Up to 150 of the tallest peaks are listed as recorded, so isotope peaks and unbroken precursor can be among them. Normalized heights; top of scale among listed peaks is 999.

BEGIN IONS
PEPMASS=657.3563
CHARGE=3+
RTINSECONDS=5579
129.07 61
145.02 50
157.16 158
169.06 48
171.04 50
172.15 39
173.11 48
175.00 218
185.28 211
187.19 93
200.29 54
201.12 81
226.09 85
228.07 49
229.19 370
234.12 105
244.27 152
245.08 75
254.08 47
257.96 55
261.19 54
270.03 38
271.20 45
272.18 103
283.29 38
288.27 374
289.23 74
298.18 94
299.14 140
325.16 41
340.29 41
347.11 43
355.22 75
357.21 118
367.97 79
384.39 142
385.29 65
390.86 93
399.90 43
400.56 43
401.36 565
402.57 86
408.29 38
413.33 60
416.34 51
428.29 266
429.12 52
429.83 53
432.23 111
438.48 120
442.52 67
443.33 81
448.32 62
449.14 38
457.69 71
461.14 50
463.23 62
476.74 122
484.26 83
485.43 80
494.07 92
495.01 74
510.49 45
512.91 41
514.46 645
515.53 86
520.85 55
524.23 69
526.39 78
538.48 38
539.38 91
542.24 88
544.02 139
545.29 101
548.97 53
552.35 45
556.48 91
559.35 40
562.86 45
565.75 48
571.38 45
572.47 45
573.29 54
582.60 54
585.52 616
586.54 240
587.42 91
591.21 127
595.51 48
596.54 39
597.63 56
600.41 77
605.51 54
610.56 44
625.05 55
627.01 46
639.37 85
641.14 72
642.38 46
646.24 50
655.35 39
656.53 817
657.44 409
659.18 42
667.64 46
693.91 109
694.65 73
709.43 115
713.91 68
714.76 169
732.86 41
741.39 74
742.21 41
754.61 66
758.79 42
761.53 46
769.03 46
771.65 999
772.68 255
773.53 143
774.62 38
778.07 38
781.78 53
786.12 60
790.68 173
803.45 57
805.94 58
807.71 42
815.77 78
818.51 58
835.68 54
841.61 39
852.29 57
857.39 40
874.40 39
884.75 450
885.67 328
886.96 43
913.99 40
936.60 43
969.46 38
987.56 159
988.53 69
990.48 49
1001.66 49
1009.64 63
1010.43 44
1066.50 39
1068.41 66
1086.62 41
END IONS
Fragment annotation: y2 +IR (288.27); y3 +L (401.36); y4 +L (514.46); y5 +A (585.52); y7 +DA (771.65); y8 +L (884.75); b2 +AL (185.28); b3 +N (299.14); b4 +E (428.29); b5 +Q (556.48); b10 (987.56); b11 +V (1086.62); b11²⁺ (544.02); y3-NH3 (384.39); b5-NH3 (539.38); y1-H2O or a2 (157.16); b4 M+1 (429.12); y4 M+1 (515.53); y5 M+1 (586.54); y7 M+1 (772.68); y8 M+1 (885.67); b10 M+1 (988.53)
Ranking:
- ALNEQSTADGVLDAALLIR (confidence 99%)
Mods: none
Monoisotopic mass: 1969.0480 Da
Precursor error: -0.5 ppm
Cleavages seen: 11 of 18
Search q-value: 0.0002
Precursor neutral mass: 1969.047 Da
Stretches of unproven order: A1-L2, S6-G10, D13-A14, I18-R19

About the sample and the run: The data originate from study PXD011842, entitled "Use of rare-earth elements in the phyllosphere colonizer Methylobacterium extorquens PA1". The sample material stems from Methylorubrum extorquens PA1. Conditions of this sample: strain: PA1; material: bacterial cells. Proteolysis was carried out with trypsin. Fragment spectra were generated by HCD and measured on Orbitrap Fusion. Fragments were measured at unit resolution, so match them within 0.5 m/z.